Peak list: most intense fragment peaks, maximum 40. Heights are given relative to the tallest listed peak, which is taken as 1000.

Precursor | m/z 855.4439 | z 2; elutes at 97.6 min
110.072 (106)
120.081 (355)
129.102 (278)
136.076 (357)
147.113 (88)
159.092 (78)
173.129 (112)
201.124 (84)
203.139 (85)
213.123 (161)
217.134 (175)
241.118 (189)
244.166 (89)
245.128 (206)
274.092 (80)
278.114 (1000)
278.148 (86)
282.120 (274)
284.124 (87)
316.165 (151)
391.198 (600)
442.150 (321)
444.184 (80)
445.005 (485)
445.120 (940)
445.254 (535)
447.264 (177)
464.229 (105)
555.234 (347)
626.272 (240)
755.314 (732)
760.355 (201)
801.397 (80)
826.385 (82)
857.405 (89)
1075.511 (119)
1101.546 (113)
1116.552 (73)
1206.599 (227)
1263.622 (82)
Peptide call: YNILPEKEEFPFAL
Match confidence: likely, 80%
Measured neutral mass: 1708.873 Da
Peaks accounted for:
y2	203.139
y4	447.264
y10	1206.599
b2	278.114
b3	391.198
b9	1116.552
b10	1263.622
internal PFA	316.165
internal PEKEEF	760.355
imm(F)	120.081
imm(Y)	136.076

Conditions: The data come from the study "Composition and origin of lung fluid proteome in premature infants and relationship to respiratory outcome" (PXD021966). The sample under study is from Homo sapiens. Recorded for this sample: material: blood plasma; clinical group: intubated premature infant with lung injury. Enzymatic digestion was performed using trypsin. Instrument: Q Exactive, HCD.